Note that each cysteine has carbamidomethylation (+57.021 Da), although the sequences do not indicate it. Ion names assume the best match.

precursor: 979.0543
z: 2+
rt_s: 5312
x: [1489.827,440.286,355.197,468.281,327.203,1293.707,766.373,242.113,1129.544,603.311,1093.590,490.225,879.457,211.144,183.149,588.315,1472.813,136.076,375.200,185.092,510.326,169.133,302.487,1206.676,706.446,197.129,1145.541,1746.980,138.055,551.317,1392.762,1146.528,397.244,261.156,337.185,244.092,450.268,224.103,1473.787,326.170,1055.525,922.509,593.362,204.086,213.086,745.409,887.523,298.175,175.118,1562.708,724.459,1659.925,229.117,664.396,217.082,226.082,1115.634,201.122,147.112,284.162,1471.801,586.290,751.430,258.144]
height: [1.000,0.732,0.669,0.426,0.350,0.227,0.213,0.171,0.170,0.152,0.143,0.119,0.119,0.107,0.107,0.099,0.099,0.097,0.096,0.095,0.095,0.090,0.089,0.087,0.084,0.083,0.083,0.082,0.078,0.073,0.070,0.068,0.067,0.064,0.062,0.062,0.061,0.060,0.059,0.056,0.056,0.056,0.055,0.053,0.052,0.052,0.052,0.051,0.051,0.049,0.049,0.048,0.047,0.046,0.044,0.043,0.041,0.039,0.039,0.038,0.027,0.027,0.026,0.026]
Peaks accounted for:
y1+ +K	147.11
y2+ +N	261.16
y3+ +N	375.20
y4+ +D	490.23
y5+ +L	603.31
y6+ +Y	766.37
y7+ +L	879.46
y9+ +LT	1093.59
y10+ +L	1206.68
y11+ +S	1293.71
y12+ +V	1392.76
y13+ +P	1489.83
y13++	745.41
y15+ +GL	1659.93
y16+ +S	1746.98
y17++ +P	922.51
b2+ +LP	211.14
b3+ +S	298.18
b4+ +G	355.20
b5+ +L	468.28
b7+ +PV	664.40
b8+ +S	751.43
y5-NH3+	586.29
y13-H2O+	1471.80
y13-NH3+	1472.81
b4-H2O+	337.19
b5-H2O+	450.27
a2+	183.15
a4+	327.20
a5+	440.29
int PV-CO	169.13
int PS	185.09
int PV	197.13
int SL	201.12
int PSG-H2O	224.10
int LD	229.12
int PSG	242.11
int SGL	258.14
int PVS	284.16
int LPVS	397.24
int PVSLL	510.33
int PSGLPV	551.32
immonium Y	136.08
Sequence: LPSGLPVSLLTLYLDNNK (confident, 99%)
Modifications: none | Monoisotopic mass: 1956.0932 Da | Share of listed intensity explained: 82% | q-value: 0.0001 | Protein match: Lumican (LUM, P51884) | Protein positions: 199-216 | Protein's organism: Homo sapiens | Precursor neutral mass: 1956.094 Da | Order taken from the database: L10-T11

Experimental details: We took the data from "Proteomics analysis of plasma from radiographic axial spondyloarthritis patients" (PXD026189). Sample organism: Homo sapiens. Sample conditions: material: depleted plasma; time: baseline; treatment: none (pre-treatment); clinical group: axial spondyloarthritis, non-responder. The peptides result from digestion with trypsin. Mass spectrometer used: Q Exactive HF.